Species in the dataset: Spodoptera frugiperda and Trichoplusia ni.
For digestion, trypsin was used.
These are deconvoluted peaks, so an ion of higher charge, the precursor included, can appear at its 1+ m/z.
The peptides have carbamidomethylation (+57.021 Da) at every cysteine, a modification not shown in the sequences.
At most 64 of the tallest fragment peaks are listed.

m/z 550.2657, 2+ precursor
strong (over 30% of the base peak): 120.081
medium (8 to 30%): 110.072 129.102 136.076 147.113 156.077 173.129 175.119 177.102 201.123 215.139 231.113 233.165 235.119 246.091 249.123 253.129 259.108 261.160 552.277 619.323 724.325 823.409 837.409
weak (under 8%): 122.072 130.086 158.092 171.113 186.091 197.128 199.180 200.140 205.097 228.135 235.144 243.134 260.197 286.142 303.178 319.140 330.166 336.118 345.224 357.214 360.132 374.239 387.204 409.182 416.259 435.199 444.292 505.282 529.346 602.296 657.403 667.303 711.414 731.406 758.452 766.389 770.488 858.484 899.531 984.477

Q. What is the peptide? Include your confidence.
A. EFGFNMNIK
ID confidence: 99%
Other contenders: none

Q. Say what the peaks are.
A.
imm(F): 120.08
y1-H2O: 129.10
y1-NH3: 130.09
y1: 147.11
a2: 249.12
b2-H2O: 259.11
y2: 260.20
int GFN: 319.14
y3-NH3: 357.21
int NMN: 360.13
y3: 374.24
y4: 505.28
y5-NH3: 602.30
y5: 619.32
y6: 766.39
y7: 823.41